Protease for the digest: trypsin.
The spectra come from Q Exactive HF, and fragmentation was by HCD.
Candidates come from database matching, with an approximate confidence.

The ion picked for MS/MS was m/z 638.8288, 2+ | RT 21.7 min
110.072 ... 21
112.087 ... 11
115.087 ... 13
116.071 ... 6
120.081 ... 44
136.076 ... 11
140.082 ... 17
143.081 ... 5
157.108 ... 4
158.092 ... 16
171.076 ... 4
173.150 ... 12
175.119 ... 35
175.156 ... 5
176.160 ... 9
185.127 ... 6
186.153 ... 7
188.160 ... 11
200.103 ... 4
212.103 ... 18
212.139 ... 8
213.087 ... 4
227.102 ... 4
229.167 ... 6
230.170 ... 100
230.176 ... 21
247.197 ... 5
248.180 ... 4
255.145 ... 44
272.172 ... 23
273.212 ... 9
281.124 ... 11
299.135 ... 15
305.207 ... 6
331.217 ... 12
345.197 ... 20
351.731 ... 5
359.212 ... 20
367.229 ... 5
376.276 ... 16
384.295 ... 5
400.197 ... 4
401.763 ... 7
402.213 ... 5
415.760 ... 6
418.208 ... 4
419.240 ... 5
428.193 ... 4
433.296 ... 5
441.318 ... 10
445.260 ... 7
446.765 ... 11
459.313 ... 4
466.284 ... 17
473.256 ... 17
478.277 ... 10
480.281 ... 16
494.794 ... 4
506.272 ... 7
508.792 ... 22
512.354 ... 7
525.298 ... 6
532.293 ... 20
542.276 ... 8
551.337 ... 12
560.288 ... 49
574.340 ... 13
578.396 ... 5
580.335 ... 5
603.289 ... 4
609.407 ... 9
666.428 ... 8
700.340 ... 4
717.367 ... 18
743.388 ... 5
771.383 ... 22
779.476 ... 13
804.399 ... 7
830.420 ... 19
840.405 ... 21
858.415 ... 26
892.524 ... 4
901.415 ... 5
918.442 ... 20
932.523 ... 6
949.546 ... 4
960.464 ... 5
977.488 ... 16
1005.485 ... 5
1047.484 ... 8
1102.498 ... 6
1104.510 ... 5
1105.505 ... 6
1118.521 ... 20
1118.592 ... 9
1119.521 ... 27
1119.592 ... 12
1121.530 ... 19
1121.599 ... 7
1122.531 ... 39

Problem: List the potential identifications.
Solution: (tmt)-ENSPNSFPR, almost certain, 99%

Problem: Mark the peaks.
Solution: y1 (175.12); y2 (272.17); y3 (419.24); y4 (506.27); y6 (717.37); y7 (804.40); y8 (918.44); b1 (359.21); b2 (473.26); b3 (560.29); b5 (771.38); b6 (858.42); b7 (1005.49); y1-H2O (157.11); y1-NH3 (158.09); y2-NH3 (255.15); y3-NH3 (402.21); y5-NH3 (603.29); y6-NH3 (700.34); y8-NH3 (901.42); b3-H2O (542.28); b6-H2O (840.41); a1 (331.22); a2 (445.26); a3 (532.29); a5 (743.39); a6 (830.42); a7 (977.49); int NSP-H2O (281.12); int NSP (299.14); imm R-NH3 (112.09); imm F (120.08); intact tag (230.17)

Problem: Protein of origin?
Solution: RAB11-binding protein RELCH (RELCH, Q9P260), residues 451 to 459.

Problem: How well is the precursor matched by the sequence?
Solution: From the calculated m/z, 638.8278, an error of +1.6 ppm follows.